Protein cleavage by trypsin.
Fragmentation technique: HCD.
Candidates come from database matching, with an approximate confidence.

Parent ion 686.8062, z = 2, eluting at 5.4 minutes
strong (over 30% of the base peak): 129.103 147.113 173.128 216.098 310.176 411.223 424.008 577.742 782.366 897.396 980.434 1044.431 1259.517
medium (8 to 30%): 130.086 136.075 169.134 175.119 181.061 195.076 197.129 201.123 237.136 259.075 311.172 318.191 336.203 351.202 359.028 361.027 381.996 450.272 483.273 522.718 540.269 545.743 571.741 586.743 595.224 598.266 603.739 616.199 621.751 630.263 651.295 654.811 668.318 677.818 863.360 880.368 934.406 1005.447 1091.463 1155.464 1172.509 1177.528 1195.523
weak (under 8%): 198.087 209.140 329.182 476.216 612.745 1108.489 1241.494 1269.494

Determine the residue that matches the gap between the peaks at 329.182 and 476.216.
The residue matching the gap of 147.034 is methionine (M) with oxidation, residue mass 147.035.

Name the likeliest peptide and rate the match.
1. ISQM(+15.99)DNQETYK - 99%

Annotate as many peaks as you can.
129.103: y(1)-H2O | 130.086: y(1)-NH3 | 136.075: Imm-Y | 147.113: y(1) | 173.128: a(2) | 198.087: SQ-H2O internal | 201.123: b(2) | 216.098: SQ internal | 310.176: y(2) | 311.172: b(3)-H2O | 329.182: b(3) | 411.223: y(3) | 476.216: b(4) | 522.718: y(8)++ | 540.269: y(4) | 577.742: y(9)-H2O++ | 586.743: y(9)++ | 598.266: y(10)-CH4SO++ | 621.751: y(10)-NH3++ | 630.263: y(10)++ | 651.295: y(5)-NH3 | 668.318: y(5) | 782.366: y(6) | 880.368: y(7)-NH3 | 897.396: y(7) | 980.434: y(8)-CH4SO | 1044.431: y(8) | 1108.489: y(9)-CH4SO | 1155.464: y(9)-NH3 | 1195.523: y(10)-CH4SO | 1241.494: y(10)-H2O | 1259.517: y(10)